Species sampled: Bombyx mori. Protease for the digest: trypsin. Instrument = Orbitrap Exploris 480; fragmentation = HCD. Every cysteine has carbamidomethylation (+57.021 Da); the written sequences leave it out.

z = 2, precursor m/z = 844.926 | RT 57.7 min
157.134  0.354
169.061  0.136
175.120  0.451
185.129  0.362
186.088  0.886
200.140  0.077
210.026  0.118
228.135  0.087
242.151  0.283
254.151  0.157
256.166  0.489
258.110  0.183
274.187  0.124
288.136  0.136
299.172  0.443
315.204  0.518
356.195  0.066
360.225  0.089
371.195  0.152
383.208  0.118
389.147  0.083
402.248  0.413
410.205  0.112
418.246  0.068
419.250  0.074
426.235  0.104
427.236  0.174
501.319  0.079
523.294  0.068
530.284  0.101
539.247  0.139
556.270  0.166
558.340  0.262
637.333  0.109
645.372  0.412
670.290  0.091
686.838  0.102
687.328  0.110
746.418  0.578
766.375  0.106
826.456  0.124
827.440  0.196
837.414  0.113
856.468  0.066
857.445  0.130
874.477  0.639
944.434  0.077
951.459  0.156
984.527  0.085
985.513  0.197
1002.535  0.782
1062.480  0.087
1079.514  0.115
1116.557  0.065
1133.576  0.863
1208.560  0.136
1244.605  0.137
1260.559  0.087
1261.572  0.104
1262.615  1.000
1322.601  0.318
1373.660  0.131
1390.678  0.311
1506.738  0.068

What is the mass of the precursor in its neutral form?
First m/z − 1.00728, then × 2: 1687.837 Da.

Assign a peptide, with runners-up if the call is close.
1) ANLQEMQQTSGVGAVR	99%

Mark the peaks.
169.061 b2-NH3; 175.120 y1; 186.088 b2; 200.140 int. NL-CO; 228.135 int. NL; 242.151 int. LQ; 258.110 int. QE; 274.187 y2; 299.172 b3; 356.195 int. NLQ; 371.195 int. LQE; 389.147 int. QEM; 402.248 y4; 410.205 b4-NH3; 427.236 b4; 501.319 y5; 539.247 b5-NH3; 556.270 b5; 558.340 y6; 645.372 y7; 670.290 b6-NH3; 686.838 y13-H2O^2; 687.328 y13-NH3^2; 746.418 y8; 856.468 y9-H2O; 857.445 y9-NH3; 874.477 y9; 984.527 y10-H2O; 985.513 y10-NH3; 1002.535 y10; 1116.557 y11-NH3; 1133.576 y11; 1244.605 y12-H2O; 1262.615 y12; 1373.660 y13-NH3; 1390.678 y13

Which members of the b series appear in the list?
b2, b3, b4 and b5.

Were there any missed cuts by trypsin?
There are none.

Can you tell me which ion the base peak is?
The signal at m/z 1262.615 is annotated y12: the last 12 residues (EMQQTSGVGAVR), charge 1+.